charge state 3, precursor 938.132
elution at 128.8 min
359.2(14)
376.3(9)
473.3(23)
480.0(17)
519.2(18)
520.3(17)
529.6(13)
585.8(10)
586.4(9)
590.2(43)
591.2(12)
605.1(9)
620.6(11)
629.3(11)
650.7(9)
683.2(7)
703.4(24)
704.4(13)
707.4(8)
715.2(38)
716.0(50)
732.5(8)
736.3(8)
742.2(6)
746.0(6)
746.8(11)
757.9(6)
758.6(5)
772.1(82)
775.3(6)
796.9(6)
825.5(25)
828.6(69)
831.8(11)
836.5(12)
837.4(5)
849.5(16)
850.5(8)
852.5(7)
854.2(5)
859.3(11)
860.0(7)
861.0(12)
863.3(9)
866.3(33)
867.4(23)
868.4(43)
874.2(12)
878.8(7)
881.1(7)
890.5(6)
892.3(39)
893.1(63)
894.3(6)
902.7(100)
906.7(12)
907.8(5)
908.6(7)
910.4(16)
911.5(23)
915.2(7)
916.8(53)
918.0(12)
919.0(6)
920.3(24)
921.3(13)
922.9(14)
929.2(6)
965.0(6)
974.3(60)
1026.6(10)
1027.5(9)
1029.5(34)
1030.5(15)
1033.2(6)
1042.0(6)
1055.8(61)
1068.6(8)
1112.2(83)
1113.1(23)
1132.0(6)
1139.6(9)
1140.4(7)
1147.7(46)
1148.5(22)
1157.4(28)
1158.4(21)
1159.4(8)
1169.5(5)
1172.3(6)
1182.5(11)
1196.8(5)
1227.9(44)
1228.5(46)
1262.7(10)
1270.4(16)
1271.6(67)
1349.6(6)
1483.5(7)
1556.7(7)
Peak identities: 359.2 y3 +SPR | 519.2 y4 +C[Carbamidomethyl] | 590.2 y5 +A | 703.4 y6 +L | 866.3 y7 +Y | 1029.5 y8 +Y | 1157.4 y9 +Q | 605.1 b3 +[TMT6plex]-M[Oxidation]VE | 480.0 b6++ +EHS | 529.6 b7++ +V | 585.8 b8++ +L | 629.3 b9++ +S | 715.2 b11++ +GD | 772.1 b12++ +I | 828.6 b13++ +L | 892.3 b14++ +Q | 974.3 b15++ +Y | 1055.8 b16++ +Y | 1112.2 b17++ +L | 1147.7 b18++ +A | 1227.9 b19++ +C[Carbamidomethyl] | 1271.6 b20++ +S | 1140.4 y9-NH3 | 965.0 b15-H2O++ | 591.2 y5 iso1 | 704.4 y6 iso1 | 867.4 y7 iso1 | 1030.5 y8 iso1 | 1158.4 y9 iso1
Proposed peptides:
- [TMT6plex]-M[Oxidation]VEEHSVLSGDILQYYLAC[Carbamidomethyl]SPR (very high, 99%)
Modifications: a TMT 6/10/11-plex tag on the N-terminus, oxidation on M1 and carbamidomethylation on C19
Theoretical neutral mass: 2811.3774 Da
Bond coverage: 15 of 21
From protein: Protein tweety homolog 3 (Ttyh3, Q6P5F7)

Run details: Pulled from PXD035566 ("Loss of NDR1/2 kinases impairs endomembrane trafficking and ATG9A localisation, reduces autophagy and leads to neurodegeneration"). The biological source of the sample is Mus musculus. Sample details: strain: C57BL/6J background; material: hippocampus; time: postnatal day 20; extract: total proteome (phospho-enrichment flow-through), high-pH reversed-phase fraction; tmt mix: 5 control and 5 Ndr1/2 double knockout hippocampi; fraction: high-pH fraction 4. Protease for the digest: trypsin. Acquired on Orbitrap Eclipse with CID. Fragment tolerance: 0.5 m/z.